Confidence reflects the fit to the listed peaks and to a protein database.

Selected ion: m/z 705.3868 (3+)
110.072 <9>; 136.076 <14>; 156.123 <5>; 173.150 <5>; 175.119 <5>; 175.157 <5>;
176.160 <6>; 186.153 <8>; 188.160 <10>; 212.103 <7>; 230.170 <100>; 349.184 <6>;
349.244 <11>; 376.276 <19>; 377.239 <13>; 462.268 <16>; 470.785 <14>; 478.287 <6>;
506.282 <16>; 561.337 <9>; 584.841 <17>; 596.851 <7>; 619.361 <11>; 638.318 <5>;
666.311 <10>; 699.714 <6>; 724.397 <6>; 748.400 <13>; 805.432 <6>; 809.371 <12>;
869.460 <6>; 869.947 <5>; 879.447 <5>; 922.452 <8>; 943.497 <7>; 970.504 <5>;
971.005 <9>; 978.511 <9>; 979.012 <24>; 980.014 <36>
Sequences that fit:
- (tmt)-FEC(cam)E(me)ISK(tmt)ENEK(tmt), fairly confident, 90%
Modifications: a TMT 6/10/11-plex tag on the N-terminus, carbamidomethylation on C3, methylation on E4, a TMT 6/10/11-plex tag on K7 and a TMT 6/10/11-plex tag on K11 | Error: +2.4 ppm | Share of listed intensity explained: 51% | Bond coverage: 8 of 10 | Protein's organism: Mus musculus | Measured neutral mass: 2113.139 Da
Peak labels: 230.170 tag ion; 376.276 y1; 506.282 b2; 377.239 b1; 748.400 y4; 809.371 b4; 349.244 a1; 619.361 y3; 666.311 b3; 922.452 b5; 596.851 y6^2; 478.287 a2; 699.714 p-NH3^3; 869.460 y10^2; 869.947 b10^2; 638.318 a3

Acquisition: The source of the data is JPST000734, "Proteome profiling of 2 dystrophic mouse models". Organism of origin: Mus musculus. Recorded for this sample: strain: C57BL/6 background; material: tibialis anterior muscle; health: mixed: healthy and Duchenne muscular dystrophy models; time: 16 weeks of age; multiplexed genotypes: wild type, mdx, mdx52 (3 mice each); fraction: IEF fraction 72. The protein sample was treated with trypsin for digestion. Fragmentation by HCD; spectra measured on Q Exactive.